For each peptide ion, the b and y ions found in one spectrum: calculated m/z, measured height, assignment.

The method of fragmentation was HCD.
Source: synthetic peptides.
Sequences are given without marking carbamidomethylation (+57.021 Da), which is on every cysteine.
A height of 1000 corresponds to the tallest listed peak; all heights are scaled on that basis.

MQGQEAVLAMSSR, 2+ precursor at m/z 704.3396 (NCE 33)
1148.573 (1000) = y11
664.345 (625) = y6
834.450 (523) = y8
260.106 (489) = b2
963.493 (455) = y9
551.261 (425) = y5
763.413 (378) = y7
480.223 (183) = y4
349.183 (146) = y3
317.128 (145) = b3
1091.551 (125) = y10
175.119 (79) = y1
445.186 (67) = b4
262.151 (45) = y2
574.229 (38) = b5
857.419 (32) = b8
1276.631 (30) = y12
645.266 (27) = b6
574.790 (25) = y11++
744.334 (18) = b7
638.819 (16) = y12++
928.456 (8) = b9

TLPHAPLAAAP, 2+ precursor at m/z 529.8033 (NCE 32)
116.071 (1000) = y1
872.499 (354) = b9
801.462 (280) = b8
520.288 (277) = b5
943.536 (275) = b10
187.108 (242) = y2
215.139 (194) = b2
730.425 (151) = b7
401.235 (80) = b8++
436.753 (57) = b9++

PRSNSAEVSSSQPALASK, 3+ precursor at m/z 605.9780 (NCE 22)
586.356 (1000) = y6
742.348 (601) = b7
464.728 (535) = b9++
975.511 (479) = y10
615.789 (470) = b12++
421.212 (442) = b8++
371.678 (388) = b7++
888.479 (373) = y9
801.446 (328) = y8
841.416 (303) = b8
756.376 (235) = b15++
714.414 (198) = y7
488.259 (174) = y10++
305.182 (151) = y3
508.244 (128) = b10++
234.145 (113) = y2
928.448 (108) = b9
613.305 (104) = b6
551.760 (100) = b11++
293.682 (95) = y6++
537.793 (95) = y11++
699.834 (81) = b14++
401.227 (72) = y8++
791.895 (72) = b16++
307.156 (62) = b6++
418.266 (59) = y4
147.113 (50) = y1
444.743 (49) = y9++
542.268 (43) = b5
1230.571 (40) = b12
1074.579 (35) = y11
835.411 (34) = b17++
455.236 (28) = b4

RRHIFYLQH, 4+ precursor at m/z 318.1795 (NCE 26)
355.714 (1000) = b5++
282.180 (612) = b4++
156.077 (553) = y1
225.638 (517) = b3++
437.246 (453) = b6++
397.219 (209) = y3
560.283 (126) = y4
284.135 (99) = y2
313.210 (95) = b2
563.352 (36) = b4
450.268 (32) = b3
710.421 (29) = b5
237.478 (22) = b5+++
199.113 (20) = y3++
493.788 (19) = b7++
280.645 (12) = y4++
707.351 (11) = y5
157.108 (10) = b2++
150.761 (5) = b3+++

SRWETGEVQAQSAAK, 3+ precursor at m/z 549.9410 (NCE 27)
846.374 (1000) = b7
575.315 (721) = y6
703.373 (696) = y7
945.442 (227) = b8
423.691 (207) = b7++
504.278 (175) = y5
717.331 (161) = b6
802.442 (150) = y8
660.310 (143) = b5
473.225 (142) = b8++
401.725 (135) = y8++
376.219 (127) = y4
559.262 (123) = b4
352.190 (87) = y7++
537.254 (67) = b9++
218.150 (54) = y2
572.773 (51) = b10++
147.113 (50) = y1
289.187 (37) = y3
244.140 (31) = b2
1073.501 (27) = b9
359.169 (27) = b6++
288.161 (26) = y6++
931.484 (18) = y9
988.506 (16) = y10
430.220 (14) = b3
330.659 (12) = b5++
1144.538 (10) = b10
751.355 (9) = b14++
636.802 (9) = b11++
680.318 (9) = b12++
702.841 (8) = y13++
145.097 (8) = y3++
252.642 (8) = y5++
280.135 (6) = b4++
545.280 (5) = y11++